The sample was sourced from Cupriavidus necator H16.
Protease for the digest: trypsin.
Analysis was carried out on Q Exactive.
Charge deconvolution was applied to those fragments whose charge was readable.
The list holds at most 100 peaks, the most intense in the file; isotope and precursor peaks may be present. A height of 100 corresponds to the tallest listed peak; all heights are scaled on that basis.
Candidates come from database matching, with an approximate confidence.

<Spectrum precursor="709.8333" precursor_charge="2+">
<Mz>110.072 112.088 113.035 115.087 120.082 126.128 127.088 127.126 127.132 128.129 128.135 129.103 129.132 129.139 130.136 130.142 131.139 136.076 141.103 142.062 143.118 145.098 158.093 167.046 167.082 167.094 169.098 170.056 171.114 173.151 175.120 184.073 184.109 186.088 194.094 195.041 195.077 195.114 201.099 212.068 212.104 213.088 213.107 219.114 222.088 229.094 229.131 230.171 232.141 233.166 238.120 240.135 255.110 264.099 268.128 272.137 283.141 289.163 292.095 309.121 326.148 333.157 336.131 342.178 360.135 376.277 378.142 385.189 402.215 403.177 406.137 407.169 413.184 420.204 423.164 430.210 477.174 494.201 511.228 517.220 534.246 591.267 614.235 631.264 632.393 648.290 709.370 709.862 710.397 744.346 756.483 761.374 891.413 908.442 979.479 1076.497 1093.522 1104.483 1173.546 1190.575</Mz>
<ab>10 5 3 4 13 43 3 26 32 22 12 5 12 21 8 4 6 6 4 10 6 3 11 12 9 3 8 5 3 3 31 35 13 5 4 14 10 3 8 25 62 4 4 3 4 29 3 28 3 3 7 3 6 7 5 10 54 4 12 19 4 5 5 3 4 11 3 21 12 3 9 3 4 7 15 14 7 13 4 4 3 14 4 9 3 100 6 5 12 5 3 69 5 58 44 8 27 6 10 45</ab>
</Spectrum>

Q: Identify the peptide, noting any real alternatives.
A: NNPNAFIGGNMNR
Match confidence: firm
Competing matches: nothing close

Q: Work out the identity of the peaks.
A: immonium R-NH3 = 112.088, immonium F = 120.082, reporter ion = 126.128, reporter ion = 127.126, reporter ion = 127.132, reporter ion = 128.129, reporter ion = 128.135, reporter ion = 129.132, reporter ion = 129.139, reporter ion = 130.136, reporter ion = 130.142, reporter ion = 131.139, int IG-CO = 143.118, y1-NH3 = 158.093, int IG = 171.114, y1 = 175.120, int NP-CO = 184.109, int NA = 186.088, a2 = 201.099, b2-NH3 = 212.068, int NP = 212.104, int NP iso1 = 213.107, int AF = 219.114, b2 = 229.094, y2-NH3 = 272.137, int PNA = 283.141, y2 = 289.163, b3-NH3 = 309.121, b3 = 326.148, int NAF = 333.157, int IGGN = 342.178, int NMN = 360.135, y3-NH3 = 403.177, y3 = 420.204, b4-NH3 = 423.164, int PNAF = 430.210, b5-NH3 = 494.201, b5 = 511.228, y4-NH3 = 517.220, y4 = 534.246, y5 = 591.267, y6-NH3 = 631.264, y6 = 648.290, y7-NH3 = 744.346, y7 = 761.374, y8-NH3 = 891.413, y8 = 908.442, y9 = 979.479, y10-NH3 = 1076.497, y10 = 1093.522, y11-NH3 = 1173.546, y11 = 1190.575

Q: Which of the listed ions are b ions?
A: b2, b3 and b5.

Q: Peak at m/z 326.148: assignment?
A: m/z 326.148 corresponds to b3, i.e. the first 3 residues (NNP), charge 1+.